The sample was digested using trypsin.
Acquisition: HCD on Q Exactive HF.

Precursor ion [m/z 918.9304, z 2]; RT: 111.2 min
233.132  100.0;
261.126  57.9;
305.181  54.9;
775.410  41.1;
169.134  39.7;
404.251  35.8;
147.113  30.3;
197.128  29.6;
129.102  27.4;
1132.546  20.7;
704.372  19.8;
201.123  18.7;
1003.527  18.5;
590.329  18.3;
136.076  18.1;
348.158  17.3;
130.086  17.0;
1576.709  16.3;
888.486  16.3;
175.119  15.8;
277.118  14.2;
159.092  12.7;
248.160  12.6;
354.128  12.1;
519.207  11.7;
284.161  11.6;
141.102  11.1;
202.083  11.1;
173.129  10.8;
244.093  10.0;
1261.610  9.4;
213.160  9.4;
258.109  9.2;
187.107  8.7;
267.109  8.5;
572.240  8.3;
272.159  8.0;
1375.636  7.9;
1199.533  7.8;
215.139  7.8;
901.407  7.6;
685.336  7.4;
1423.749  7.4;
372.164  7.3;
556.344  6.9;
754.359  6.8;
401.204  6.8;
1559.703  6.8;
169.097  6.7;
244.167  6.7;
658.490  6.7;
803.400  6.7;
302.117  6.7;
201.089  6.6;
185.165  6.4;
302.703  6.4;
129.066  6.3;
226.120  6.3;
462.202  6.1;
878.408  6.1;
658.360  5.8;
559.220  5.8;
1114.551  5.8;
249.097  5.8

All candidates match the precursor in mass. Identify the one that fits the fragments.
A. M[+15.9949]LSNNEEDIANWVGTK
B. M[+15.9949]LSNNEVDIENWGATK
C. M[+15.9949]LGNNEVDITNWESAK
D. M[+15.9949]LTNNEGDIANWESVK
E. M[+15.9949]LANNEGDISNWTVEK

A, which is M[+15.9949]LSNNEEDIANWVGTK. b and y ions matched to peaks: 15 for A, 9 for B, 4 for C, 3 for D and 3 for E.

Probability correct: 0.99
Ion assignments: {"y1": 147.113, "y2": 248.160, "y3": 305.181, "y4": 404.251, "y5": 590.329, "y6": 704.372, "y7": 775.410, "y8": 888.486, "y9": 1003.527, "y11": 1261.610, "y12": 1375.636, "y14": 1576.709, "b2": 261.126, "b3": 348.158, "b4": 462.202, "y1-H2O": 129.102, "y1-NH3": 130.086, "y10-H2O": 1114.551, "y14-NH3": 1559.703, "b2-CH4SO": 197.128, "b3-CH4SO": 284.161, "b5-NH3": 559.220, "a2": 233.132, "int LS-CO": 173.129, "int LS": 201.123, "int SN": 202.083, "int NE": 244.093, "int ANW": 372.164, "imm. W": 159.092}